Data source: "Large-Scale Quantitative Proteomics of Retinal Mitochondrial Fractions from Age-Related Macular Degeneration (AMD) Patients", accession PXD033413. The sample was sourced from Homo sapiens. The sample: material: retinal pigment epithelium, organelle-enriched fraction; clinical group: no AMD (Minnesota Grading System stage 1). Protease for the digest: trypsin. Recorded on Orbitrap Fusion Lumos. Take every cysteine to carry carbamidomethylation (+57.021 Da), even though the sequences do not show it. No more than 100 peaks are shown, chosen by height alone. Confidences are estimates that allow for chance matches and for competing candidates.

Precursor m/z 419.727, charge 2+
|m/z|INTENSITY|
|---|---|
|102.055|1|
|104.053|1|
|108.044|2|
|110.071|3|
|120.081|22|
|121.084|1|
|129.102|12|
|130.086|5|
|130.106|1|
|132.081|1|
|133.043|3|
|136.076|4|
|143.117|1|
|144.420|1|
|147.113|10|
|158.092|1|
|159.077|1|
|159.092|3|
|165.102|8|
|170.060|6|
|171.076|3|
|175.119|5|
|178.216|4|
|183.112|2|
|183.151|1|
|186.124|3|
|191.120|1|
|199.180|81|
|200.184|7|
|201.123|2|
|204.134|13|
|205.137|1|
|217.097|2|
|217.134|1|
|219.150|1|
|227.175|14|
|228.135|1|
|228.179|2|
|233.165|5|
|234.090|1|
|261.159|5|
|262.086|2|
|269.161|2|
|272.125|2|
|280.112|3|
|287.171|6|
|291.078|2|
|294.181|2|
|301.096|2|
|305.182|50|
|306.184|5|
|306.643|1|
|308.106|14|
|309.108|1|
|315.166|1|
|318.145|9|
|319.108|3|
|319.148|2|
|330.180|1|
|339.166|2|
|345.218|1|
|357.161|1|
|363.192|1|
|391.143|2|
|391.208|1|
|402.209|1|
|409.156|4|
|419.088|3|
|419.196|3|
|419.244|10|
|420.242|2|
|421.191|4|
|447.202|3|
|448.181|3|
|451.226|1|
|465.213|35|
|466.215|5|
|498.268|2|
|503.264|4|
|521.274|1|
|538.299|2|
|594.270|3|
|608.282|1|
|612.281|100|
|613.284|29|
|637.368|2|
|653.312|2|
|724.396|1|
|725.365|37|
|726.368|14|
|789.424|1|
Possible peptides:
1) LIFCTGK, 50%
2) LLFCTGK, 50%
Mass alone cannot separate the I and L versions.
Measured neutral mass: 837.439 Da
Identified fragments, assuming the first:
| m/z | ion |
|---|---|
| 147.113 | y1 |
| 204.134 | y2 |
| 305.182 | y3 |
| 465.213 | y4 |
| 612.281 | y5 |
| 306.643 | y5++ |
| 725.365 | y6 |
| 227.175 | b2 |
| 129.102 | y1-H2O |
| 130.086 | y1-NH3 |
| 186.124 | y2-H2O |
| 287.171 | y3-H2O |
| 447.202 | y4-H2O |
| 594.270 | y5-H2O |
| 199.180 | a2 |
| 159.077 | int. TG |
| 233.165 | int. IF-CO |
| 234.090 | int. CT-CO |
| 261.159 | int. IF |
| 262.086 | int. CT |
| 280.112 | int. FC-CO |
| 301.096 | int. CTG-H2O |
| 308.106 | int. FC |
| 319.108 | int. CTG |
| 391.143 | int. FCT-H2O |
| 409.156 | int. FCT |
| 421.191 | int. IFC |
| 120.081 | immonium F |
| 133.043 | immonium C(cam) |
| 121.084 | immonium F 13C |
| 130.106 | y1-H2O 13C |
| 200.184 | a2 13C |
| 205.137 | y2 13C |
| 228.179 | b2 13C |
| 306.184 | y3 13C |
| 309.108 | int. FC 13C |
| 466.215 | y4 13C |
| 613.284 | y5 13C |
| 726.368 | y6 13C |